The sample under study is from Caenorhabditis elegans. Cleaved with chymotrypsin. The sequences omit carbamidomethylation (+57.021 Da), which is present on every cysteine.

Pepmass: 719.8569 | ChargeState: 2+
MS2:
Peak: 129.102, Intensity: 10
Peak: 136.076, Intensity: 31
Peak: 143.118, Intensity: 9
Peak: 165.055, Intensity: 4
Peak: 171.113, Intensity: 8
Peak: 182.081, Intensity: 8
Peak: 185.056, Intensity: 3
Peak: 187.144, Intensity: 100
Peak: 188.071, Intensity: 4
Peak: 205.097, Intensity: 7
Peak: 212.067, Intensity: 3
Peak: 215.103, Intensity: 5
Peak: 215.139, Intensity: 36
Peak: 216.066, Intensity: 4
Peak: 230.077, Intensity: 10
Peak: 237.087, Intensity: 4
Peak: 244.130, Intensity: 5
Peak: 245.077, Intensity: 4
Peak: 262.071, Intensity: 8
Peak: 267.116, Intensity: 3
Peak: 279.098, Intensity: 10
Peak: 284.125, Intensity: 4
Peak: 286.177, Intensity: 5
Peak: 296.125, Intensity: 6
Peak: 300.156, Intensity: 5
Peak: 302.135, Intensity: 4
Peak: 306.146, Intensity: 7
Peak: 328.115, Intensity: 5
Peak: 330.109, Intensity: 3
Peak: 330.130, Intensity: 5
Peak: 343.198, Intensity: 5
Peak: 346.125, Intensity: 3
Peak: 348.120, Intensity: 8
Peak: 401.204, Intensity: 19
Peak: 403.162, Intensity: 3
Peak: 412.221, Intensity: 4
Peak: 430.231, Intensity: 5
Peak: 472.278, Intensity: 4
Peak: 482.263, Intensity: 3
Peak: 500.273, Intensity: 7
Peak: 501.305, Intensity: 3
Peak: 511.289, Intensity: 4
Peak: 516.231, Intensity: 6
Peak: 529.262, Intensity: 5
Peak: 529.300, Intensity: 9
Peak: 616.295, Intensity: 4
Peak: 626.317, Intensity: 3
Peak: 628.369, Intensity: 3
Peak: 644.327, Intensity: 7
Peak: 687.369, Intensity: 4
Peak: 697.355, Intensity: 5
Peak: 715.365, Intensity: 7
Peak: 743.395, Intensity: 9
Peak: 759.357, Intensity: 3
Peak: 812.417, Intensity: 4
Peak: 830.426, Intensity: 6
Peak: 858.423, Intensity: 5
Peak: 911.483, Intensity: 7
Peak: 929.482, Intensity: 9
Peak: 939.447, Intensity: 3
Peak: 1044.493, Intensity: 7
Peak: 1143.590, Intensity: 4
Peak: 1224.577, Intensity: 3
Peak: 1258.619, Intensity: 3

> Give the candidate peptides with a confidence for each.
TLADVKDSVVDNY - 99%

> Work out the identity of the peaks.
* 182.081 = y1
* 296.125 = y2
* 939.447 = y8
* 1224.577 = y11
* 215.139 = b2
* 286.177 = b3
* 401.204 = b4
* 500.273 = b5
* 628.369 = b6
* 743.395 = b7
* 830.426 = b8
* 1143.590 = b11
* 279.098 = y2-NH3
* 482.263 = b5-H2O
* 812.417 = b8-H2O
* 911.483 = b9-H2O
* 187.144 = a2
* 472.278 = a5
* 215.103 = internal DV
* 230.077 = internal DN
* 244.130 = internal KD
* 284.125 = internal DSV-H2O
* 300.156 = internal LAD
* 302.135 = internal DSV
* 343.198 = internal DVK
* 430.231 = internal VKDS
* 136.076 = immonium Y

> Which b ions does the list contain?
b2, b3, b4, b5, b6, b7, b8 and b11.

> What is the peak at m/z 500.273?
At m/z 500.273: b5, corresponding to the first 5 residues (TLADV), charge 1+.

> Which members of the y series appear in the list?
y1, y2, y8 and y11.

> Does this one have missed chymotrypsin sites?
The count is 1, after L2.